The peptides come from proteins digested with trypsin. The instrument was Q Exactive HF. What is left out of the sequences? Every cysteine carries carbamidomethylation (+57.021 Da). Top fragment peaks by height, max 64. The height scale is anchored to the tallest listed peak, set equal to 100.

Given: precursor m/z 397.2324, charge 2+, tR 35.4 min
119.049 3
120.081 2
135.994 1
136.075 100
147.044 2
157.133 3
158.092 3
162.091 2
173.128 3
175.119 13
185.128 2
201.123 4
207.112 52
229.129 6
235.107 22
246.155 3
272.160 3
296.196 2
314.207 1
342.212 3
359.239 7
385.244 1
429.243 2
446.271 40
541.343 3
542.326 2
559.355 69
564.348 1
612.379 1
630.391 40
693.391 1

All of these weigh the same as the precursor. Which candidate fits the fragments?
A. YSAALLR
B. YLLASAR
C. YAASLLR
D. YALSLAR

Option D, YALSLAR. Matched b and y ions: 2 for A, 3 for B, 4 for C and 7 for D.

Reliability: very high
Labelled peaks: {"imm Y": 136.075, "y5": 559.355, "a2": 207.112, "y4": 446.271, "y6": 630.391, "b2": 235.107, "y1": 175.119, "y3": 359.239, "y2-NH3": 229.129, "internal-LS": 201.123, "y5-H2O": 541.343, "y2": 246.155, "internal-ALS": 272.160, "y3-NH3": 342.212, "y1-NH3": 158.092, "internal-AL-CO": 157.133, "internal-LS-CO": 173.128, "internal-LSL-H2O": 296.196, "internal-AL": 185.128, "y4-NH3": 429.243, "y5-NH3": 542.326, "y6-H2O": 612.379, "internal-LSL": 314.207, "internal-ALSL": 385.244}